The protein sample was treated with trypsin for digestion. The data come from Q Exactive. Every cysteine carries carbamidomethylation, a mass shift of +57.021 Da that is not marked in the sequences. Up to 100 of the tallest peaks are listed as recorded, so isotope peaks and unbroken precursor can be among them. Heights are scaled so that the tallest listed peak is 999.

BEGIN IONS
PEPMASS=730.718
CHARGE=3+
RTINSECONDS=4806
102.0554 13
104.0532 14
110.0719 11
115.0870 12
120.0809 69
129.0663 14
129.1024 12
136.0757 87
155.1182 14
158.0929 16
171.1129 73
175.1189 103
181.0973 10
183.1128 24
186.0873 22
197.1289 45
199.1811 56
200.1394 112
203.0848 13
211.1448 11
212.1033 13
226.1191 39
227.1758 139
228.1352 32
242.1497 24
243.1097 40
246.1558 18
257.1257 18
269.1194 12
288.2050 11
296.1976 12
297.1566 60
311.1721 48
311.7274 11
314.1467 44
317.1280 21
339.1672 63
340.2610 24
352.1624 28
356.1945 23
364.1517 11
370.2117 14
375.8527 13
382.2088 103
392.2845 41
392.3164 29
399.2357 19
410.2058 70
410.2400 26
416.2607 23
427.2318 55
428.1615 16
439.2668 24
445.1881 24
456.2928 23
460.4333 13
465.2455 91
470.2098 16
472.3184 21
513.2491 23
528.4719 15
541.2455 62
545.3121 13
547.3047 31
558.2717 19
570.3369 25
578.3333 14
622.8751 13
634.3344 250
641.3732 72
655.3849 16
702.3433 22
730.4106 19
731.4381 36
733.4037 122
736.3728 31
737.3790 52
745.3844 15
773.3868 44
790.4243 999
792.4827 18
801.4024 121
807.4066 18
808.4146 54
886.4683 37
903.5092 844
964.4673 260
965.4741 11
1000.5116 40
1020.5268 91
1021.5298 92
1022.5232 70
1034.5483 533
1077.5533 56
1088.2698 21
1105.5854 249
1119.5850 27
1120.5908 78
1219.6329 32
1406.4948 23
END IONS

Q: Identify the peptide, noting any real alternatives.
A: NIPQALYEALIYCANPAIR, good, 95%

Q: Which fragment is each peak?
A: 102.0554 -> E immonium, 136.0757 -> Y immonium, 158.0929 -> y1-NH3, 175.1189 -> y1, 200.1394 -> a2, 228.1352 -> b2, 288.2050 -> y2, 439.2668 -> y4-NH3, 456.2928 -> y4, 570.3369 -> y5, 641.3732 -> y6, 801.4024 -> y7, 964.4673 -> y8, 965.4741 -> y8 M+1, 1000.5116 -> b9, 1077.5533 -> y9
Probably mixed in: LGANAMLGVSMAVAR, charge 2, m/z 730.89; its peaks: 171.1129 -> b2, 242.1497 -> b3, 246.1558 -> y2, 356.1945 -> b4, 416.2607 -> y4, 427.2318 -> b5, 547.3047 -> y5, 558.2717 -> b6, 634.3344 -> y6, 733.4037 -> y7, 790.4243 -> y8, 903.5092 -> y9, 1034.5483 -> y10, 1105.5854 -> y11, 1219.6329 -> y12